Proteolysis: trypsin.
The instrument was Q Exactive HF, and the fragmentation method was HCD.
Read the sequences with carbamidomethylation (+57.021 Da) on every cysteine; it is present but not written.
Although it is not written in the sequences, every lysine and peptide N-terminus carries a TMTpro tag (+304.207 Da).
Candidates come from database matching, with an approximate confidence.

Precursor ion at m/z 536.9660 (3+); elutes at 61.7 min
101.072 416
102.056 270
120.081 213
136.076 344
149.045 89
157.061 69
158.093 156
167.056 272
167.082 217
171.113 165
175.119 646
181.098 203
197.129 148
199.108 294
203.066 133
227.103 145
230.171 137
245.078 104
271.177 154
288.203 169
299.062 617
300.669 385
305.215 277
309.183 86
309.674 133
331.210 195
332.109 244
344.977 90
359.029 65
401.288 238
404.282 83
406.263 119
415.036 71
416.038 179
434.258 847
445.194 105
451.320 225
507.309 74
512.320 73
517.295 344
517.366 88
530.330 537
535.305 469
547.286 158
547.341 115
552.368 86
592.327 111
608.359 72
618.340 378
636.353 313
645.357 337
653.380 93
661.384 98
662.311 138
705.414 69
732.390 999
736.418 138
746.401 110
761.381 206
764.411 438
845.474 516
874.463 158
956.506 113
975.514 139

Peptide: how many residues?
Number of residues: 11.

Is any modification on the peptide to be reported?
No reportable modification.

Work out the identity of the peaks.
101.072 is immonium Q, 102.056 is immonium E, 158.093 is y1-NH3, 175.119 is y1, 203.066 is SD internal, 245.078 is DE internal, 271.177 is y2-NH3, 288.203 is y2, 305.215 is intact tag, 332.109 is SDE internal, 401.288 is y3, 406.263 is a1, 434.258 is b1, 445.194 is LSDE internal, 507.309 is a2, 512.320 is y4-H2O, 517.295 is b2-H2O, 530.330 is y4, 535.305 is b2, 608.359 is a3, 618.340 is b3-H2O, 636.353 is b3, 645.357 is y5, 732.390 is y6, 736.418 is a4, 746.401 is b4-H2O, 764.411 is b4, 845.474 is y7, 956.506 is y8-NH3

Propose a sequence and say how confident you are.
ETTQLSDEILR
Confidence in the match: secure

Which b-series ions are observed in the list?
b1, b2, b3 and b4.

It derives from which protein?
Eukaryotic translation initiation factor isoform 4G-1 (EIF(ISO)4G1, Q93ZT6), residues 82 to 92 (not unique: other genes encoding it, 1).